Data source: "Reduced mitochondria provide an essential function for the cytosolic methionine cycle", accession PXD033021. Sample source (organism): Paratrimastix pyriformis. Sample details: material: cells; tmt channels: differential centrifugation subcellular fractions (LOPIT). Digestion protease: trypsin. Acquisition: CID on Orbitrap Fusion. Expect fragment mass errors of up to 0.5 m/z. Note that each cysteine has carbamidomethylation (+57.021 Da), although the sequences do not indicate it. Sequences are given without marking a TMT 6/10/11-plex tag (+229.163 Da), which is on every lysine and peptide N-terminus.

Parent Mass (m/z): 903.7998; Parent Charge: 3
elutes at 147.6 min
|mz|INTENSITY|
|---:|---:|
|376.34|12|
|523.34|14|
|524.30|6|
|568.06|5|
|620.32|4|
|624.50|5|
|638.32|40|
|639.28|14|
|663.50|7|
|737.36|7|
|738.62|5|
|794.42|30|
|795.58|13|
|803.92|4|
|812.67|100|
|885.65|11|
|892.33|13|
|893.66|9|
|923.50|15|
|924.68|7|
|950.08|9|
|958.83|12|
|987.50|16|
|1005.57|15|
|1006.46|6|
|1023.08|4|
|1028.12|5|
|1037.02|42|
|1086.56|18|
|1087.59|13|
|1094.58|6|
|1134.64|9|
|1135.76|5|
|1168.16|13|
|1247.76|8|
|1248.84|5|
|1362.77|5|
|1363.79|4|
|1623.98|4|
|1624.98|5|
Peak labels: 376.34 -> y1 +K; 523.34 -> y2 +F; 638.32 -> y3 +D; 737.36 -> y4 +V; 794.42 -> y5 +G; 923.50 -> y6 +E; 1086.56 -> y7 +Y; 663.50 -> b4; 892.33 -> b6 +TQ; 1005.57 -> b7 +I; 1134.64 -> b8 +E; 1247.76 -> b9 +L; 624.50 -> b9^2; 1362.77 -> b10 +D; 1623.98 -> b12 +NF; 812.67 -> b12^2; 893.66 -> b13^2 +Y; 958.83 -> b14^2 +E; 620.32 -> y3-18; 524.30 -> y2 13C; 639.28 -> y3 13C; 795.58 -> y5 13C; 924.68 -> y6 13C; 1006.46 -> b7 13C; 1087.59 -> y7 13C; 1135.76 -> b8 13C; 1248.84 -> b9 13C; 1363.79 -> b10 13C; 1624.98 -> b12 13C
Best candidate: SAFQTQIELDNFYEGVDFK
Certainty: secure, 99%
Modified residues: only the fixed ones
Precursor mass error: +1.3 ppm
Matched intensity: 77%
Backbone bonds with an ion: 13 of 18
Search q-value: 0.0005
Organism: Paratrimastix pyriformis
Stretches of unproven order: S1-Q4, T5-Q6, N11-F12